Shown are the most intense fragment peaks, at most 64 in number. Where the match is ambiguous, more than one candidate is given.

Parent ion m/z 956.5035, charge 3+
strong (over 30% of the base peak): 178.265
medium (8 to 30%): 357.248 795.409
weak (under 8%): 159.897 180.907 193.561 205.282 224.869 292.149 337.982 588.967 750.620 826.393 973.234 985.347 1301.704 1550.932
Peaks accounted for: {"y_3": 357.248, "y_11": 1301.704, "b_7": 795.409}
Best candidate: ISNLMHVPPSLFTEPNEISQYLPIK (0.60)
Precursor neutral mass: 2866.489 Da

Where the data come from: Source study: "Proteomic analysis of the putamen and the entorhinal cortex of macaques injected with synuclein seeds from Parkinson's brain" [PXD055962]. The sample: organism: Papio (baboon). Digest: trypsin. Acquisition details: instrument Orbitrap Fusion Lumos, fragmentation HCD.